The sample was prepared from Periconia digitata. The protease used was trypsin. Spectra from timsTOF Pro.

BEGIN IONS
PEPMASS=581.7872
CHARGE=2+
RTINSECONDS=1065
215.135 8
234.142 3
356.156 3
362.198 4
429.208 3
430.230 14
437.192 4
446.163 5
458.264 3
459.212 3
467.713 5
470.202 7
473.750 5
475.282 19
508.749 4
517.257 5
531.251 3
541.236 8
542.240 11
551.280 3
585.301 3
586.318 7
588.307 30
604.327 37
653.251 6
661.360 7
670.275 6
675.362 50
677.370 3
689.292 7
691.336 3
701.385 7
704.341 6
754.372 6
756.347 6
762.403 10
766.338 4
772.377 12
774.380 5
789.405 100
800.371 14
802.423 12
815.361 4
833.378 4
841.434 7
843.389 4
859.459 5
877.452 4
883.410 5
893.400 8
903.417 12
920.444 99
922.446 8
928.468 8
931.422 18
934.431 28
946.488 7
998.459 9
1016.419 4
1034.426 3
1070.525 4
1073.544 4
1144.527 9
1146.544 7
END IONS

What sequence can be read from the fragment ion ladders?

The precursor m/z of 581.7872 at charge 2+ translates to a neutral mass of 1161.560 Da.

y series, reading in from the C-terminus, initial value water plus a proton (19.018):
y2 234.142: +215.124 = a gap that could be K + S
y3 362.198: +128.056 = Q
y4 475.282: +113.084 = L/I
y5 604.327: +129.045 = E
y6 675.362: +71.035 = A
y7 789.405: +114.043 = N
y8 920.444: +131.039 = M
Step from the final y ion to the whole peptide (MH+): 242.12 = a gap that could be E + L/I, or K + N

Sequence with mass gaps: <242.12>MNAELQ<215.124>. I and L are not distinguished.

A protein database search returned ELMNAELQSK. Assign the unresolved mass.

242.12 Da is EL, whose residues add up to 242.127.
215.124 Da is SK, whose residues add up to 215.127.
Total: 1161.570 Da calculated, 1161.560 Da from the precursor.

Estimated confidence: very strong, 99%
Assigned peaks: y(2)+ (234.14), y(3)+ (362.20), y(4)+ (475.28), y(5)+ (604.33), y(6)+ (675.36), y(7)+ (789.41), y(8)+ (920.44), y(4)-NH3+ (458.26), y(5)-H2O+ (586.32), y(7)-NH3+ (772.38), y(8)-NH3+ (903.42), y(9)-NH3++ (508.75), b(3)-H2O+ (356.16), b(4)-H2O+ (470.20), b(5)-H2O+ (541.24), b(6)-H2O+ (670.28), b(9)-H2O+ (998.46), a(2)+ (215.14)